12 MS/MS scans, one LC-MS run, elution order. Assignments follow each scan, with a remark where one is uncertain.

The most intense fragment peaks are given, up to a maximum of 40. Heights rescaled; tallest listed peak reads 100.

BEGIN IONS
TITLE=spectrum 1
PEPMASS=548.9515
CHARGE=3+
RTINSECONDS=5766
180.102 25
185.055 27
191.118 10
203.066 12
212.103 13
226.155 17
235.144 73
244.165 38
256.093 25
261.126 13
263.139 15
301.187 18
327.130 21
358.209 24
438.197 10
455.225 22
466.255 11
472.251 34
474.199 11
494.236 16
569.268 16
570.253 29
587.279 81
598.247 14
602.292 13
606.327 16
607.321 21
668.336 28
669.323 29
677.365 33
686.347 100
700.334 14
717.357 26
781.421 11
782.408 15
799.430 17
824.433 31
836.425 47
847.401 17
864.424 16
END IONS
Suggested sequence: no reliable match

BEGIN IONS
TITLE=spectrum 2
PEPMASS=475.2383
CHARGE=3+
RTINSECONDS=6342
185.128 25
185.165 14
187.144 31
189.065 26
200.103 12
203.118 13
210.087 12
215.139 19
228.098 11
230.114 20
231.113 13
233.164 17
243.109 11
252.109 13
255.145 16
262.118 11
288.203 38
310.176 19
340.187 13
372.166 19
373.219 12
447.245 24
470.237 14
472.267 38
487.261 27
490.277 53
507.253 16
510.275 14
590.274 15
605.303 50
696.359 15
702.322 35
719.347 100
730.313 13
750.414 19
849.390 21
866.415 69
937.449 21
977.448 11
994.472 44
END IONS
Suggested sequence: AIGSTGAFNDW[+15.9949]IR
ID confidence: 90%
What each peak is: 719.347 y(5), 866.415 y(6), 490.277 y(3), 605.303 y(4), 994.472 y(8), 288.203 y(2), 472.267 y(3)-H2O, 702.322 y(5)-NH3, 185.128 b(2), 849.390 y(6)-NH3, 937.449 y(7), 230.114 internal-TGA, 262.118 internal-FN, 977.448 y(8)-NH3

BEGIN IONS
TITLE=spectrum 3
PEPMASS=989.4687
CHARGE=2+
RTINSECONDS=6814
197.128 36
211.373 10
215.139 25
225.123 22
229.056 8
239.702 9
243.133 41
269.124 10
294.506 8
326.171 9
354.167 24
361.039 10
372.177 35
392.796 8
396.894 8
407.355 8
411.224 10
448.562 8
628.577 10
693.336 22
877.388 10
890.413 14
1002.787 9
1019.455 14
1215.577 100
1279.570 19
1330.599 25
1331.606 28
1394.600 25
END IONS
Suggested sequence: EIELVDPVENM[+15.9949]GAQM[+31.9898]VR
ID confidence: 35%
Runners-up: none of these (confidence 65%)
What each peak is: 1215.577 y(11)-CH4SO, 243.133 b(2), 372.177 b(3), 1331.606 y(12)-CH4SO+i, 1330.599 y(12)-CH4SO, 1394.600 y(12), 215.139 a(2), 354.167 b(3)-H2O, 225.123 b(2)-H2O, 693.336 y(6), 1279.570 y(11), 890.413 y(8)-CH4SO, 1019.455 y(9)-CH4SO, 411.224 internal-VDPV, 326.171 internal-PVE

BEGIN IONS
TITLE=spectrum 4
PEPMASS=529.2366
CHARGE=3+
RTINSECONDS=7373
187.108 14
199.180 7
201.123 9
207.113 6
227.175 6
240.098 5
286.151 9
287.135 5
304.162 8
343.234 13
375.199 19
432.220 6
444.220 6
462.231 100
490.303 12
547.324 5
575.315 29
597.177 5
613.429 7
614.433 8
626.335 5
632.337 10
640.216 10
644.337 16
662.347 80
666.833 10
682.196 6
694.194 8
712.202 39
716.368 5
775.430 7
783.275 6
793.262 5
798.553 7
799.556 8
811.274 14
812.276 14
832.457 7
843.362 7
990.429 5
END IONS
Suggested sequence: VSIEDDVISISAER + an iron(III) ion in place of three protons (+52.911 Da) (site open)
ID confidence: 90%
What each peak is: 462.231 y(4), 662.347 y(6), 712.202 b(6), 575.315 y(5), 375.199 y(3), 644.337 y(6)-H2O, 812.276 b(7)+i, 811.274 b(7), 187.108 b(2), 286.151 y(2)-H2O, 201.123 internal-SI, 304.162 y(2), 694.194 b(6)-H2O, 775.430 y(7), 444.220 y(4)-H2O, 783.275 a(7), 287.135 y(2)-NH3, 793.262 b(7)-H2O

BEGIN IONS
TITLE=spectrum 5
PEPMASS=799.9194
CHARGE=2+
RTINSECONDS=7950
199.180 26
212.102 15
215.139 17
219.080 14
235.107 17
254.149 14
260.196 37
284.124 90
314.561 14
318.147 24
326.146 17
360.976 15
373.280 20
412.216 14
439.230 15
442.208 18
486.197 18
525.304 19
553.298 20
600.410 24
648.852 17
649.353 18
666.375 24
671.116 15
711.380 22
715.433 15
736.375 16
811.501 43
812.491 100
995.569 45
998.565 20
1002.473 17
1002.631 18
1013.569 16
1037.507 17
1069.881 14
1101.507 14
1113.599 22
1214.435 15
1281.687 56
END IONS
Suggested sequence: VAM[+15.9949]PADWPN[+0.9840]NLLIK
ID confidence: 95%
Runners-up: VAM[+15.9949]PADWPNN[+0.9840]LLIK (confidence 5%)
Positional isomers that this scan does not fully resolve.
What each peak is (best match): 812.491 y(7), 284.124 internal-PAD, 1281.687 y(11), 260.196 y(2), 318.147 b(3), 600.410 y(5), 1113.599 y(9), 998.565 y(8), 373.280 y(3), 553.298 internal-PN[+0.9840]NLL, 715.433 y(6), 254.149 b(3)-CH4SO

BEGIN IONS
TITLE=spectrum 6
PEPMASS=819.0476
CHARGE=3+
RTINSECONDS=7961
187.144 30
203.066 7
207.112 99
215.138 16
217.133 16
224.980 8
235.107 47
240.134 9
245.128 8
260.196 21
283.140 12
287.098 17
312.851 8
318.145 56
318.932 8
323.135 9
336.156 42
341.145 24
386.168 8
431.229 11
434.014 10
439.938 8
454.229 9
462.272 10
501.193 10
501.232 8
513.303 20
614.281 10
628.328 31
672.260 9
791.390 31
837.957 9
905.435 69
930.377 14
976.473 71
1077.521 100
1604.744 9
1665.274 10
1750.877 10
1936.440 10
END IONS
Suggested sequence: SFTIGDNVDSDNITANYDN[-17.0265]GVLK
ID confidence: 40%
Runners-up: none of these (confidence 60%)
What each peak is: 1077.521 y(10), 207.112 a(2), 976.473 y(9), 905.435 y(8), 318.145 b(3)-H2O, 235.107 b(2), 336.156 b(3), 791.390 y(7), 628.328 y(6), 187.144 internal-TI-CO, 260.196 y(2), 513.303 y(5), 287.098 internal-GDN, 215.138 internal-TI, 431.229 b(4)-H2O, 386.168 internal-GDNV, 203.066 internal-DS

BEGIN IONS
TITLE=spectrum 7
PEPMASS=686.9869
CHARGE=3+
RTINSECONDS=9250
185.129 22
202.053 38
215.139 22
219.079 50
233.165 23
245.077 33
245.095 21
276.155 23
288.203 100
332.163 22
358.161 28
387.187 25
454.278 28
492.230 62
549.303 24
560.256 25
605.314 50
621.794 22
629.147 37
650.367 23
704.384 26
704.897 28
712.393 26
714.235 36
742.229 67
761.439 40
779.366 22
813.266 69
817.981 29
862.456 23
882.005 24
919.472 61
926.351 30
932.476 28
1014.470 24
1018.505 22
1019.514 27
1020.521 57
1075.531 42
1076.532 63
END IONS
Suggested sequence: AM[+15.9949]LEDIAILTGGTVISEEK, carrying an iron(III) ion in place of three protons (+52.911 Da) at an undetermined site
ID confidence: 90%
What each peak is: 813.266 b(7), 742.229 b(6), 492.230 y(4), 919.472 y(9), 1020.521 y(10), 605.314 y(5), 219.079 b(2), 629.147 b(5), 714.235 a(6), 926.351 b(8), 704.384 y(6), 387.187 y(3)-H2O, 276.155 y(2), 650.367 y(13)-H2O^2, 862.456 y(8), 215.139 internal-LT, 332.163 b(3), 185.129 internal-IA

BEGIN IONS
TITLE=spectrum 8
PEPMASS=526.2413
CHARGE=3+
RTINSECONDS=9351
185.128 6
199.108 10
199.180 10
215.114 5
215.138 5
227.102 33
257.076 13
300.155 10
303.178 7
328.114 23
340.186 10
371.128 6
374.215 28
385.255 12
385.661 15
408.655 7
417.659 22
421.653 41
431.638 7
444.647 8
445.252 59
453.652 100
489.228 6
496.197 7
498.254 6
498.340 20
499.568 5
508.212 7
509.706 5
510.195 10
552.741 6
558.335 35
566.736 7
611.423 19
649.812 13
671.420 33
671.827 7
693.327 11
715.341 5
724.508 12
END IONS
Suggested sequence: M[+15.9949]SGGGVFTDILAAAGR, carrying a calcium ion in place of two protons (+37.947 Da) at an undetermined site
ID confidence: 40%
Runners-up: none of these (confidence 60%)
What each peak is: 445.252 y(5), 558.335 y(6), 671.420 y(7), 374.215 y(4), 303.178 y(3), 671.827 y(14)^2, 215.114 y(2)-NH3, 715.341 y(15)^2

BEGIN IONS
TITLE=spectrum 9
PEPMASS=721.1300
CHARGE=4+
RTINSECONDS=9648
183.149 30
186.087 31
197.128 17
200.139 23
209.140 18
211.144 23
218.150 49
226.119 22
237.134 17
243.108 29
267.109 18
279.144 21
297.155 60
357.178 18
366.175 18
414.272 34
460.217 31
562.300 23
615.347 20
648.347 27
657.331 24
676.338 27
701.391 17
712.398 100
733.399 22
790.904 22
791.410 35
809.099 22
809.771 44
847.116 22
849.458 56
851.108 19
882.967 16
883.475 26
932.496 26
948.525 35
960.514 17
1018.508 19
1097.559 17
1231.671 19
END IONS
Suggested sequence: ANGVN[+0.9840]PVEHVVALDGLSM[+15.9949]IVHPSNPVAK
ID confidence: 50%
Runners-up: ANGVNPVEHVVALDGLSM[+15.9949]IVHPSNPVAK as its M+1 isotope (confidence 40%)
A deamidated peptide is hard to tell from a heavier isotope of the unmodified one.
What each peak is (best match): 712.398 y(7), 849.458 y(8), 218.150 y(2), 791.410 y(15)^2+i, 948.525 y(9), 414.272 y(4), 186.087 b(2), 460.217 b(9)^2, 243.108 b(3), 648.347 y(12)^2, 932.496 y(18)^2, 883.475 y(17)^2+i, 200.139 y(2)-H2O, 562.300 internal-PVEHV, 809.099 y(23)^3, 733.399 y(14)^2, 790.904 y(15)^2, 615.347 y(6), 1018.508 b(10), 1231.671 y(12)-CH4SO, 357.178 internal-ALDG, 366.175 internal-VEH, 267.109 internal-EH, 209.140 internal-HV-CO, 701.391 y(14)-CH4SO^2, 237.134 internal-HV, 197.128 internal-PV, 882.967 y(17)^2

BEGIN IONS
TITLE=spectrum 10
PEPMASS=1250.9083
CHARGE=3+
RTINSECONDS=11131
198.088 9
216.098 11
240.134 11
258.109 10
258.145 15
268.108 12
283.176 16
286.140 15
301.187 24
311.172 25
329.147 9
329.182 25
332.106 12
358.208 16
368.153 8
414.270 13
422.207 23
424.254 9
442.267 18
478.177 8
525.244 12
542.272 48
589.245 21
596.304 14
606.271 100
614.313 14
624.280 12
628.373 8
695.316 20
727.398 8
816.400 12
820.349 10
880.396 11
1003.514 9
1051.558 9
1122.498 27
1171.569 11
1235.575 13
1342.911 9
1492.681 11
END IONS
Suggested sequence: AGSIIGDIFFDFDSSALSSEAQEQLNQNAAW[+15.9949]M[+15.9949]QK
ID confidence: 40%
Runners-up: none of these (confidence 60%)
What each peak is: 606.271 y(4)-H2O, 1122.498 y(9), 311.172 b(4)-H2O, 329.182 b(4), 301.187 a(4), 422.207 y(3), 695.316 y(5), 442.267 b(5), 358.208 y(3)-CH4SO, 286.140 internal-IGD, 258.145 y(2)-NH3, 614.313 b(7), 596.304 b(7)-H2O, 1235.575 y(10), 414.270 a(5), 816.400 y(7)-CH4SO, 624.280 y(4), 216.098 b(3), 1492.681 y(12), 880.396 y(7), 258.109 internal-QE, 424.254 b(5)-H2O, 198.088 b(3)-H2O, 329.147 internal-EAQ, 1003.514 b(10)-H2O, 727.398 b(8), 478.177 internal-W[+15.9949]M[+15.9949]Q

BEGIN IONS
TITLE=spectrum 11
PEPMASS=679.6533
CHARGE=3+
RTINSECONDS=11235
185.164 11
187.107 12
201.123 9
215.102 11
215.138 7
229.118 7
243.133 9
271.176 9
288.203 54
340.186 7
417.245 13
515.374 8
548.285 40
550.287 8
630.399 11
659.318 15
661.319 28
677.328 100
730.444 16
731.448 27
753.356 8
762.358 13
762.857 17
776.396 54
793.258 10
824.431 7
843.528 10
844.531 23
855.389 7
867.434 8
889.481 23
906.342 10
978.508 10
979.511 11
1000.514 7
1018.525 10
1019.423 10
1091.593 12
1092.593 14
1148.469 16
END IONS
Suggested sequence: VDIADPELLELVEMELR and an iron(III) ion in place of three protons (+52.911 Da), position not fixed by the fragments
ID confidence: 90%
What each peak is: 677.328 y(5), 776.396 y(6), 288.203 y(2), 548.285 y(4), 889.481 y(7), 762.857 y(12)^2+i, 1148.469 b(10), 659.318 y(5)-H2O, 417.245 y(3), 762.358 y(12)^2, 187.107 a(2), 215.102 b(2), 793.258 b(7), 1018.525 y(8), 906.342 b(8), 1019.423 b(9), 243.133 internal-LE, 201.123 internal-DI-CO, 271.176 y(2)-NH3, 1000.514 y(8)-H2O, 215.138 internal-LE-CO, 855.389 y(14)^2, 229.118 internal-DI

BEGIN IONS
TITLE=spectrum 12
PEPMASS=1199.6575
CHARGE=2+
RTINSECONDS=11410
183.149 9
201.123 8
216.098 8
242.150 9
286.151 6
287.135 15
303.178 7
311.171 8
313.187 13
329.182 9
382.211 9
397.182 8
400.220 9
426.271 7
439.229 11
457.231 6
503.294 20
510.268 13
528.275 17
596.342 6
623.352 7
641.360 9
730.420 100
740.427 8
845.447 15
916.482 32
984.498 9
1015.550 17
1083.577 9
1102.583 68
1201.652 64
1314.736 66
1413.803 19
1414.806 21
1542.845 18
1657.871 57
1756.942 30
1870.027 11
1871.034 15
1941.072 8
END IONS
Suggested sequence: GALSQALVDEVIVSVADGAVTVQR as its M+1 isotope
ID confidence: 99%
What each peak is: 730.420 y(7), 1102.583 y(11), 1314.736 y(13), 1201.652 y(12), 1657.871 y(16), 916.482 y(9), 1756.942 y(17), 1414.806 y(14)+i, 503.294 y(4), 1413.803 y(14), 1542.845 y(15), 1015.550 y(10), 528.275 b(6), 287.135 internal-SQA, 1871.034 y(18)+i, 845.447 y(8), 313.187 internal-QAL, 510.268 b(6)-H2O, 439.229 b(5)-H2O, 1870.027 y(18), 641.360 b(7), 984.498 b(10), 329.182 b(4), 400.220 internal-ALSQ, 242.150 b(3), 216.098 internal-SQ, 311.171 b(4)-H2O, 201.123 internal-LS, 1941.072 y(19), 740.427 b(8), 623.352 b(7)-H2O, 303.178 y(2), 457.231 internal-LVDE, 286.151 y(2)-NH3

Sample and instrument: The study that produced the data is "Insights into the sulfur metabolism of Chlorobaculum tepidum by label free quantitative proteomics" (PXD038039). The origin of the sample is Chlorobaculum tepidum TLS. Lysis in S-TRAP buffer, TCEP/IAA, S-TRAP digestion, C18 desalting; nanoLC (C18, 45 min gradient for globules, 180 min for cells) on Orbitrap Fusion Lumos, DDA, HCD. Proteins were digested with trypsin. MS2 fragmentation method: HCD.